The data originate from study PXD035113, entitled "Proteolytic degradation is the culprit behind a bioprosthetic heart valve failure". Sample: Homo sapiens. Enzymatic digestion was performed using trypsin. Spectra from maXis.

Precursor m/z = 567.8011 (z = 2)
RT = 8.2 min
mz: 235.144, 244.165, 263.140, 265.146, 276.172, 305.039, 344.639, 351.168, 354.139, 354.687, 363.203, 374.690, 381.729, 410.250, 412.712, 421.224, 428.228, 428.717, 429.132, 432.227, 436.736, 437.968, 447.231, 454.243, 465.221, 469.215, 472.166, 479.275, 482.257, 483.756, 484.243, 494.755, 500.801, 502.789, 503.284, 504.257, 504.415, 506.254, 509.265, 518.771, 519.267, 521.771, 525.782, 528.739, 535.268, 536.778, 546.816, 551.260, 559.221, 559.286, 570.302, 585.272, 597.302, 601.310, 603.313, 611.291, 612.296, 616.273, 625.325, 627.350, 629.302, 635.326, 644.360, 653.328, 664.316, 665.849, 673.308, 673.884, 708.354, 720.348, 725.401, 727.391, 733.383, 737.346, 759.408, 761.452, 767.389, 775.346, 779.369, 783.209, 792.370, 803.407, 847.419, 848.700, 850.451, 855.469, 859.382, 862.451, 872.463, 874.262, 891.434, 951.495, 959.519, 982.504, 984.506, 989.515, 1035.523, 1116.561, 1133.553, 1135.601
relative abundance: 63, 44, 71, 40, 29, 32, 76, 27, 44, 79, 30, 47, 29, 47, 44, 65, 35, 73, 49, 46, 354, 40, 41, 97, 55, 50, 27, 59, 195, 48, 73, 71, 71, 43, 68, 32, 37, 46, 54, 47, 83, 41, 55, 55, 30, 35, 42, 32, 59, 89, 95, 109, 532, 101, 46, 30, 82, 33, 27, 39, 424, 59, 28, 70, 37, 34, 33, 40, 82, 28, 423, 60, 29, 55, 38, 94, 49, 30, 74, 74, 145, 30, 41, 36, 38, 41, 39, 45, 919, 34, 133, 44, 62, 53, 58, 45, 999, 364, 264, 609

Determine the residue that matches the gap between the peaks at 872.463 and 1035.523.
Taking the difference yields 163.060, in agreement with tyrosine (Y), residue mass 163.063.

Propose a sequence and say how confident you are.
VYFKDTHPK
Chance of being right: 99%
Lower-ranked matches: -

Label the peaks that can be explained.
244.165,y2
597.302,y5
725.401,y6
363.203,y6^2
872.463,y7
436.736,y7^2
1035.523,y8
263.140,b2
653.328,b5
891.434,b7
494.755,b8^2
708.354,y6-17
354.687,y6-17^2
428.228,y7-17^2
509.265,y8-18^2
635.326,b5-18
737.346,b6-17
235.144,a2
559.286,precursor-17^2
276.172,internal FK
354.139,internal DTH

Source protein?
NADH-cytochrome b5 reductase 3 (CYB5R3, P00387), residues 112 to 120.

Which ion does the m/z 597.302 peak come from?
m/z 597.302 is assigned as y5, that is, the last 5 residues (DTHPK), charge 1+.

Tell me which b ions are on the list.
b2, b5, b7 and b8.